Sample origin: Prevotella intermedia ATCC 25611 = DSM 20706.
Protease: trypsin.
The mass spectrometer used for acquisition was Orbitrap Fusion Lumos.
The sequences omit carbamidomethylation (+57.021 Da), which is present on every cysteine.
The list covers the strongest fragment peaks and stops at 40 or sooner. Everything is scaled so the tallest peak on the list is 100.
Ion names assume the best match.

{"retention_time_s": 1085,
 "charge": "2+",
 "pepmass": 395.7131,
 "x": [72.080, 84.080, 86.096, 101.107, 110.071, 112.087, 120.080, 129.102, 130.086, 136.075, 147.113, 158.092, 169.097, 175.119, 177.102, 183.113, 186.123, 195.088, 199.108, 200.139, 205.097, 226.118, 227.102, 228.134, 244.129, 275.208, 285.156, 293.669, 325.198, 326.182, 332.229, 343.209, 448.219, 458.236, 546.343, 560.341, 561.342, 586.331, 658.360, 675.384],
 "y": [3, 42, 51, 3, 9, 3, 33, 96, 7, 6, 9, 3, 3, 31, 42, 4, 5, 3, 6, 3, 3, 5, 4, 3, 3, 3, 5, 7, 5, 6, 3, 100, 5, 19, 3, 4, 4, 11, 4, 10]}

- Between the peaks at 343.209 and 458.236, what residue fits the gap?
  A difference of 115.027 is observed; it matches aspartate (D), residue mass 115.027.

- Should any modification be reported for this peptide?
  No, nothing to report.

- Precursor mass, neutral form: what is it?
  Applying (m/z − 1.00728) × 2 yields 789.412 Da.

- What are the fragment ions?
  343.209	y3
177.102	a2
84.080	imm K-NH3
120.080	imm F
175.119	y1
458.236	y4
586.331	y5
293.669	y5^2
326.182	y3-NH3
325.198	y3-H2O
448.219	b4
285.156	y5-NH3^2
112.087	imm R-NH3
169.097	int(PA)
244.129	int(KD)
158.092	y1-NH3
205.097	b2
101.107	imm K

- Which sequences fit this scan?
  GFKDPAR, probability 95%

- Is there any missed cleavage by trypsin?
  1, namely after K3.

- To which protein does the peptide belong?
  Tetratricopeptide repeat protein (CLI71_11495, A0A2A6ECS8), residues 59 to 65; the same sequence is also encoded elsewhere (other genes: 13).

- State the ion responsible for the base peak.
  The peak at m/z 343.209 is the ion y3, which here means the last 3 residues (PAR), charge 1+.